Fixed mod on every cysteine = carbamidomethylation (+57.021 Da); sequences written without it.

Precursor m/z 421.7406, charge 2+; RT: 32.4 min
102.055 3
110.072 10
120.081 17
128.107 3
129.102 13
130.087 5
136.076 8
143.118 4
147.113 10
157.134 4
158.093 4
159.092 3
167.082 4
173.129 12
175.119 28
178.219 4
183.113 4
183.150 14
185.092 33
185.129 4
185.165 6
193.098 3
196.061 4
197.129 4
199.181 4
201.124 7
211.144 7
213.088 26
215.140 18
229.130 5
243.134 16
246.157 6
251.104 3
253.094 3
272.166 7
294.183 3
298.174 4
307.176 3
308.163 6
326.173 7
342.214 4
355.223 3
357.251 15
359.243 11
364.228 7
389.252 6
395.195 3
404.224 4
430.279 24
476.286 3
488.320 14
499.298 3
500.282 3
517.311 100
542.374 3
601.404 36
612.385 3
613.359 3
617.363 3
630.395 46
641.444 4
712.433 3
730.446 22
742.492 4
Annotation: 175.12 y(1); 246.16 y(2); 359.24 y(3); 430.28 y(4); 517.31 y(5); 630.40 y(6); 364.23 y(7)++; 213.09 b(2); 326.17 b(3); 158.09 y(1)-NH3; 229.13 y(2)-NH3; 342.21 y(3)-NH3; 499.30 y(5)-H2O; 500.28 y(5)-NH3; 612.39 y(6)-H2O; 355.22 y(7)-H2O++; 308.16 b(3)-H2O; 395.20 b(4)-H2O; 185.09 a(2); 298.17 a(3); 157.13 internal AL-CO; 173.13 internal LS-CO; 183.11 internal LS-H2O; 183.15 internal PL-CO; 185.13 internal AL; 201.12 internal LS; 211.14 internal PL
Plausible peptides:
  DPLSALAR [99%]
Precursor error: +1.0 ppm; Explained intensity: 58%; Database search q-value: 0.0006; Protein: Cytospin-A (SPECC1L, Q69YQ0); Protein's organism: Homo sapiens; Observed mass: 841.467 Da

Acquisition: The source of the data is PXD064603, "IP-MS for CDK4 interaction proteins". Source organism: Homo sapiens. Sample details: strain: HEK-293T; material: cells; genotype: Flag-CDK4 overexpression; treatment: anti-Flag immunoprecipitation; time: 48 h after transfection; extract: Flag M2-agarose pull-down, SDS-PAGE. Digestion: trypsin. The instrument was Orbitrap Fusion Lumos, and the fragmentation method was HCD.